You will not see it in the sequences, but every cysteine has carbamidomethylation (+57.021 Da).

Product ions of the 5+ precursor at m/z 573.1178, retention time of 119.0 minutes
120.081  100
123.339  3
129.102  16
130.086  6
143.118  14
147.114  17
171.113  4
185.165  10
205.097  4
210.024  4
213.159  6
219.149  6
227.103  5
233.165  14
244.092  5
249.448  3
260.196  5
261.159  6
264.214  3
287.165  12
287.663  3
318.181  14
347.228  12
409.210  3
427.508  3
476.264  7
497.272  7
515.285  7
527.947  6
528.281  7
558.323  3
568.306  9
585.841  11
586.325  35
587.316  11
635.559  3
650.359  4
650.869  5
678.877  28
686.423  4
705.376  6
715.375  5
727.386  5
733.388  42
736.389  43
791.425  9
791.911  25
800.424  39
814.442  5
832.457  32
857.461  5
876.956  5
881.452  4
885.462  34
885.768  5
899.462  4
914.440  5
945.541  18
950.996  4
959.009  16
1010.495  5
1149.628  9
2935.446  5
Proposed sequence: KVEGTAFVIFGIQDGEQRISLPESLK 0.99
Modified residues: none; Elemental formula: C129H209N33O40; Precursor error: +6.7 ppm; Backbone bonds with an ion: 17 of 25; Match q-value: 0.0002; From protein: Complement C3 (C3, P01024); Position in protein: 264-289; Organism: Homo sapiens; Precursor neutral mass: 2860.553 Da; Residues whose order the peaks leave open: K1-T5, Q17-L21
Ion assignments: 120.081 -> Imm-F, 129.102 -> y1-18, 130.086 -> y1-17, 143.118 -> internal-GI-28, 147.114 -> y1, 171.113 -> internal-GI, 185.165 -> internal-VI-28, 205.097 -> internal-FG, 213.159 -> internal-VI, 227.103 -> internal-PE, 233.165 -> internal-IF-28, 244.092 -> internal-QD, 260.196 -> y2, 261.159 -> internal-IF, 287.165 -> y5(2+), 318.181 -> internal-AFV, 347.228 -> y3, 476.264 -> y4, 497.272 -> b5-18, 515.285 -> b5, 558.323 -> a6, 568.306 -> b6-18, 585.841 -> y10(2+), 586.325 -> b6, 650.359 -> y11(2+), 678.877 -> y12(2+), 715.375 -> b7-18, 727.386 -> y13-18(2+), 733.388 -> b7, 736.389 -> y13(2+), 791.911 -> y14-17(2+), 800.424 -> y14(2+), 814.442 -> b8-18, 832.457 -> b8, 876.956 -> y16-17(2+), 885.462 -> y16(2+), 945.541 -> b9, 959.009 -> y17(2+), 1149.628 -> b11

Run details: Organism(s): Homo sapiens. Experimental condition: material: L-PRF conditioned medium; extract: conditioned medium, 3 kDa ultrafiltration. The proteins had been digested by trypsin. Setup: LTQ Orbitrap Elite, HCD.